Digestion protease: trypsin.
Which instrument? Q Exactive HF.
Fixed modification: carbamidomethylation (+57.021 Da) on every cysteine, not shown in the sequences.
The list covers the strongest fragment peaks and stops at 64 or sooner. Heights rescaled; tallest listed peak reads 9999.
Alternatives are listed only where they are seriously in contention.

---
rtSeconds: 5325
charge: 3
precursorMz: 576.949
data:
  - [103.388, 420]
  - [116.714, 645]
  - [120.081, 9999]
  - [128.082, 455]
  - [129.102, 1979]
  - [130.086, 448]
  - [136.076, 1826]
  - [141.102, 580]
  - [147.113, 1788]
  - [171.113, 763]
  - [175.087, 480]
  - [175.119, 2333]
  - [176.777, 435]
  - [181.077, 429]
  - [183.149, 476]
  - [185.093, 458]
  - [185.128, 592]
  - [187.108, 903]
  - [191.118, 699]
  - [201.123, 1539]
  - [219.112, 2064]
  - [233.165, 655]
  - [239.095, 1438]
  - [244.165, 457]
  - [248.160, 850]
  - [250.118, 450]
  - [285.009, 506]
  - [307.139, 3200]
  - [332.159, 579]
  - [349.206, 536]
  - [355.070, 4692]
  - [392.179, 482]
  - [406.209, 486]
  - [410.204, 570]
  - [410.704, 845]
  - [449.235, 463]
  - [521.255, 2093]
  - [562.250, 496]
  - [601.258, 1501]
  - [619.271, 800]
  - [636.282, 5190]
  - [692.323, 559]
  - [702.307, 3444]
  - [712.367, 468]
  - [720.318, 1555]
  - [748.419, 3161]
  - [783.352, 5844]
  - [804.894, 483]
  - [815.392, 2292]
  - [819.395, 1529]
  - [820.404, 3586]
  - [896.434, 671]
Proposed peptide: TPYAEGTILFN(+0.98)GDTTK [almost certain, 99%]
Mods: deamidation on N11
Intensity explained: 55%
Protein match: Contactin-associated protein-like 2 (Cntnap2, A0A2B4SVV2)
Residues: 663-678
Protein's organism: Stylophora pistillata
Stretches of unproven order: T1-E5, G12-D13
Annotation: y1 (147.11), y2 (248.16), y3 (349.21), y5 (521.26), y6 (636.28), y7 (783.35), y7 2+ (392.18), y8 (896.43), b5 (562.25), b6 (619.27), b7 (720.32), y1-H2O (129.10), y1-NH3 (130.09), b6-H2O (601.26), b7-H2O (702.31), b8-H2O (815.39), a2 (171.11), a7 (692.32), internal-PYA (332.16), imm. F (120.08), imm. Y (136.08)